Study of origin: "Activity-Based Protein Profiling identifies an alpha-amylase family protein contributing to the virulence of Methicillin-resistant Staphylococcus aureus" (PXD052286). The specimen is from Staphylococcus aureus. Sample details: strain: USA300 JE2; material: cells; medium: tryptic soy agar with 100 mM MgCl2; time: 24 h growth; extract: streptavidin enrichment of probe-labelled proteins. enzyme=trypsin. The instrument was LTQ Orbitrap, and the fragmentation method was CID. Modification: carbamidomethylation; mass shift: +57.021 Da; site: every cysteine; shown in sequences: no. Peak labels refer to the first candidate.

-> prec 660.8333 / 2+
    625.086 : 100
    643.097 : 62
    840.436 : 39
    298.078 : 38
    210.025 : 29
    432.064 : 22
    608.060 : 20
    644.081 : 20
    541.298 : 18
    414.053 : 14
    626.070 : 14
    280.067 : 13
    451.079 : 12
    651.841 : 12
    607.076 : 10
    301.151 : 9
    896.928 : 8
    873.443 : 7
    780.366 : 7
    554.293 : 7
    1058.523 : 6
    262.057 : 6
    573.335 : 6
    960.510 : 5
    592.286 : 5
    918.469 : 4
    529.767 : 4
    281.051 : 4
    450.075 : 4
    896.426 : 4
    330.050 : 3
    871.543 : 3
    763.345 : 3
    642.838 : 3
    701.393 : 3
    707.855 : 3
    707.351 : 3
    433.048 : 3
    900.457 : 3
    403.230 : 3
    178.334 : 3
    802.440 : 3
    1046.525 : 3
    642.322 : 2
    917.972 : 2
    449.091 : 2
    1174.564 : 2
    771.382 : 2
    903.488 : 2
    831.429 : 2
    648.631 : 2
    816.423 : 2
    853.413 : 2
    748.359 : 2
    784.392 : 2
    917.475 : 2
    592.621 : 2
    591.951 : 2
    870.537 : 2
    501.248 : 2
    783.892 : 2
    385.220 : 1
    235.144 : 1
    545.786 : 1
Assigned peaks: y5 (541.30) | y7 +FQ (816.42) | y8 +G (873.44) | y9^2+ +Q (501.25) | y10 +G (1058.52) | y10^2+ (529.77) | b7 (780.37) | b11 (1174.56) | b7-NH3 (763.35) | a2 (235.14)
Best match: YVGQGFQPPAEK [0.90]
Modifications: none; Molecular formula: C61H89N15O18; Theoretical neutral mass: 1319.6510 Da; Precursor error: +0.8 ppm; Share of listed intensity explained: 9%; Bonds covered: 6 of 11; Measured neutral mass: 1319.652 Da; Order taken from the database: Y1-V2, F6-Q7, P8-E11